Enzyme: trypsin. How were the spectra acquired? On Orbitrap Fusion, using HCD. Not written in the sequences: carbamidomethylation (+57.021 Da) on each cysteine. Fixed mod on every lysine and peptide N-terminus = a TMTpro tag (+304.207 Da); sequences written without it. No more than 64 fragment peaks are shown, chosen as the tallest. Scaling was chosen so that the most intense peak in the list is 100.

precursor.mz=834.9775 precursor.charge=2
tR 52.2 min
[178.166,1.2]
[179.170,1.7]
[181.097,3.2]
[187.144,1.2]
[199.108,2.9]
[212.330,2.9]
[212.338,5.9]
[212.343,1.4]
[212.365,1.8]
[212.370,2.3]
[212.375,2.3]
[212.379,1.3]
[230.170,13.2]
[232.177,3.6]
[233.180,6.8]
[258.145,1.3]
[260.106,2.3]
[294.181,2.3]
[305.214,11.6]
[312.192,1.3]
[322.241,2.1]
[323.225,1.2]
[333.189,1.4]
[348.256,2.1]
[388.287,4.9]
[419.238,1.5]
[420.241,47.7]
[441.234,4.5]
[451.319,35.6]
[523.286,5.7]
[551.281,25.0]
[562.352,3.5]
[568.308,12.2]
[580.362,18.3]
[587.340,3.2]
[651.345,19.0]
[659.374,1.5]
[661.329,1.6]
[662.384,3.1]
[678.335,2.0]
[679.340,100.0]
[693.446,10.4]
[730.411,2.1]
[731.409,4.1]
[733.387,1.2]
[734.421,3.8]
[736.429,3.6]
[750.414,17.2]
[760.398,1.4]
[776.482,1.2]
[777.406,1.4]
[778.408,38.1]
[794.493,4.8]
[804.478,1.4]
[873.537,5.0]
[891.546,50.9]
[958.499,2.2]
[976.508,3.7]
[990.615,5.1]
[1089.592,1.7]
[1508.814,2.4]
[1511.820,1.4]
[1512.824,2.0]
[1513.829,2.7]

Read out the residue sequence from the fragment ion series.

From precursor m/z 834.9775 and charge 2+, the neutral mass comes to 1667.940 Da.

y series | from C-terminus | start H2O + H+ (19.018):
y1 451.319: +432.301 = K(+304.21)
y2 580.362: +129.043 = E
y3 693.446: +113.084 = L/I
y4 794.493: +101.047 = T
y5 891.546: +97.053 = P
y6 990.615: +99.069 = V
Delta mass, final y ion to intact peptide (MH+): 678.33 = a stretch that the mass alone does not identify

b-ion ladder, read starting at the N-terminus, from a single proton (1.007):
b1 420.241: +419.234 = D with the terminal +304.21
b2 551.281: +131.040 = M
b3 679.340: +128.059 = Q
b4 778.408: +99.068 = V
b6 976.508: +198.100 = tentatively P + T, order unknown
b7 1089.592: +113.084 = L/I
Last b ion to MH+ minus water: 561.35 = tentatively E + K(+304.21), order unknown

The peptide comes out as DMQVPTIEK, calculated mass 1667.941 Da. Caveat: nothing in these steps tells L from I.

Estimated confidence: 0.99
Identified fragments: 181.10 [PT-H2O internal], 199.11 [PT internal], 260.11 [MQ internal], 294.18 [PTI-H2O internal], 305.21 [whole tag], 312.19 [PTI internal], 420.24 [b1], 441.23 [PTIE internal], 451.32 [y1], 523.29 [a2], 551.28 [b2], 562.35 [y2-H2O], 580.36 [y2], 651.35 [a3], 661.33 [b3-H2O], 679.34 [b3], 693.45 [y3], 750.41 [a4], 760.40 [b4-H2O], 776.48 [y4-H2O], 778.41 [b4], 794.49 [y4], 873.54 [y5-H2O], 891.55 [y5], 958.50 [b6-H2O], 976.51 [b6], 990.62 [y6], 1089.59 [b7]